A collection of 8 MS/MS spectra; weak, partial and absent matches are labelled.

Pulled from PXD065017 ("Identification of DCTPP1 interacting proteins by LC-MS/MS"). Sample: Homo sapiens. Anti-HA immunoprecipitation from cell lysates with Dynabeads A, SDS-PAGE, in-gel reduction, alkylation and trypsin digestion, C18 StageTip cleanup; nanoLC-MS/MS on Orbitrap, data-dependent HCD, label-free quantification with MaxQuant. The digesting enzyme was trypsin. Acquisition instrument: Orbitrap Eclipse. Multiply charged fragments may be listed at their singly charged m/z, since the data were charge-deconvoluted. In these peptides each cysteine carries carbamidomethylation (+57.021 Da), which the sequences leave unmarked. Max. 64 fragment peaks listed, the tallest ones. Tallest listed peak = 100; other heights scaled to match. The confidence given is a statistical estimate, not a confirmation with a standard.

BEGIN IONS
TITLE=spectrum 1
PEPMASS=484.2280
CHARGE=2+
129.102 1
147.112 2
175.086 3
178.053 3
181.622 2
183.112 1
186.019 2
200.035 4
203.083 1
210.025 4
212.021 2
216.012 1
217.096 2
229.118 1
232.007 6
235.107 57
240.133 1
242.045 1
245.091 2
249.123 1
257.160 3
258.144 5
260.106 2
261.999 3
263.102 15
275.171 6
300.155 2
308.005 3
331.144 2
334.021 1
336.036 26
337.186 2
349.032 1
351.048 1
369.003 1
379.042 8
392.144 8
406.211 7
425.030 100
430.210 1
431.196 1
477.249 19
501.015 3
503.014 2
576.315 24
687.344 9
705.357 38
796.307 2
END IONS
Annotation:
- y1-H2O, 129.10
- y1, 147.11
- int(AM), 203.08
- int(EV), 229.12
- a2, 235.11
- b2-H2O, 245.09
- y2-H2O, 257.16
- y2-NH3, 258.14
- int(MQ), 260.11
- b2, 263.10
- y2, 275.17
- int(EVA), 300.16
- int(AMQ), 331.14
- b3, 392.14
- y3, 406.21
- int(VAMQ), 430.21
- int(EVAM), 431.20
- y4, 477.25
- y5, 576.32
- y6-H2O, 687.34
- y6, 705.36
Putative peptide: DFEVAMQK
Conf.: 0.99
Calculated mass: 966.4481 Da
Explained intensity: 52%
Bonds covered: 6 of 7
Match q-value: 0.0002
Protein match: ATPase family AAA domain-containing protein 2 (ATAD2, Q6PL18)
Organism: Homo sapiens
Precursor neutral mass: 966.441 Da

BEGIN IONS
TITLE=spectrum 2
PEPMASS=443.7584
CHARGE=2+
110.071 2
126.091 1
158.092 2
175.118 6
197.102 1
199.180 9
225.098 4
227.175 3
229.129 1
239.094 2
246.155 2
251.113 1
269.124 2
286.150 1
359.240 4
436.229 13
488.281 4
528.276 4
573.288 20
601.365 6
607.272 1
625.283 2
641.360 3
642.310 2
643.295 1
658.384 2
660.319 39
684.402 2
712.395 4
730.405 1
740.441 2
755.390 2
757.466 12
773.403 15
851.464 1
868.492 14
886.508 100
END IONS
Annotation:
- y1-NH3, 158.09
- y1, 175.12
- y2-NH3, 229.13
- y2, 246.16
- b2-NH3, 269.12
- b2, 286.15
- y3, 359.24
- y4, 488.28
- b4, 528.28
- y5, 601.37
- b5, 641.36
- a6, 684.40
- b6, 712.40
- y6-NH3, 740.44
- y6, 757.47
- p, 886.51
Putative peptide: ERLEIAR
Conf.: 0.99
Calculated mass: 885.5032 Da
Explained intensity: 53%
Bonds covered: 6 of 6
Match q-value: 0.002
Protein match: Scaffold attachment factor B1 (SAFB, Q15424)
Organism: Homo sapiens
Precursor neutral mass: 885.502 Da

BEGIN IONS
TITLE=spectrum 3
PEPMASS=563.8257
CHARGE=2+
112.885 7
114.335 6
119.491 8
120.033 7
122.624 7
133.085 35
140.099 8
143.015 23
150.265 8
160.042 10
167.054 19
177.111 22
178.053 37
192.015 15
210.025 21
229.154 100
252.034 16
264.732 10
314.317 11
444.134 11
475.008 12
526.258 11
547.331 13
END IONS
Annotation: no assignments
Putative peptide: none found
Precursor neutral mass: 1125.637 Da

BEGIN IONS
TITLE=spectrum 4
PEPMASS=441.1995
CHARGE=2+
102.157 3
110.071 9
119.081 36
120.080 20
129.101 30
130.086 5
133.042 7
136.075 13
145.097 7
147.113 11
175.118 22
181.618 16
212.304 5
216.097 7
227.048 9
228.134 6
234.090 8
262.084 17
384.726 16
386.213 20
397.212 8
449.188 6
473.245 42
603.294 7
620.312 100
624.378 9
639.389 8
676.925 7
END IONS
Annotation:
- imm(F), 120.08
- imm(C(cam)), 133.04
- y1, 175.12
- a2, 234.09
- b2, 262.08
- y3, 386.21
- y4, 473.25
- y5, 620.31
Putative peptide: TCFSPNR
Conf.: 0.70
Close rivals: anything else, probability 0.30
Precursor neutral mass: 880.384 Da

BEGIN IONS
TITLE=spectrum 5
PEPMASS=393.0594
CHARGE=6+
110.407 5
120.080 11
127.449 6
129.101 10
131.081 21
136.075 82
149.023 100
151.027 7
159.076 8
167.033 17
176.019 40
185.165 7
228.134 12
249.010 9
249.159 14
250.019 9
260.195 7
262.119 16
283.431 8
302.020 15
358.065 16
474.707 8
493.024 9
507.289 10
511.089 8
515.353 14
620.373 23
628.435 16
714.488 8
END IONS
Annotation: no assignments
Putative peptide: not identified
Precursor neutral mass: 2352.313 Da

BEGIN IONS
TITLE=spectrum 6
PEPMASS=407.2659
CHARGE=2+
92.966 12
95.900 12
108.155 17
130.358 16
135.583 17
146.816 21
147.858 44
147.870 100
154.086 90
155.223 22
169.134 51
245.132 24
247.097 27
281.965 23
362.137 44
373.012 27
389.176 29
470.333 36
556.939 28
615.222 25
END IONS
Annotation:
- b2, 245.13
- y4, 470.33
Putative peptide: LMVPLLK
Conf.: 0.50
Close rivals: anything else, probability 0.50
Precursor neutral mass: 812.517 Da

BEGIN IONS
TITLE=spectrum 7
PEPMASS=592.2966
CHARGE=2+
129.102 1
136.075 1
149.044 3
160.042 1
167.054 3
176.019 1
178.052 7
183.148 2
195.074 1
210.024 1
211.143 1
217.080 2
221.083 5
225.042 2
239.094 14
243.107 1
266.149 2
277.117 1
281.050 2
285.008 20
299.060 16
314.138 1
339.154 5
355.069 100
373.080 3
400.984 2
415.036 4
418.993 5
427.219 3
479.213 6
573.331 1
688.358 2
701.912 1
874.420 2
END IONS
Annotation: no assignments
Putative peptide: no reliable match
Precursor neutral mass: 1182.579 Da

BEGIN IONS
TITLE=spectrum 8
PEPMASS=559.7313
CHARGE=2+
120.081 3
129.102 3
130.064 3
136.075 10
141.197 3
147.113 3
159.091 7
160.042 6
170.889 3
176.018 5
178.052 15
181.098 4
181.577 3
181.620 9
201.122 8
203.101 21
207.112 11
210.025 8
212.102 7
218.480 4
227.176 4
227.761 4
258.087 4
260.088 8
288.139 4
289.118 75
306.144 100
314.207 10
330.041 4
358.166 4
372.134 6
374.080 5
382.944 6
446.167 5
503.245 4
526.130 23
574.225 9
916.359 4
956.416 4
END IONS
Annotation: no assignments
Putative peptide: unidentified
Precursor neutral mass: 1117.448 Da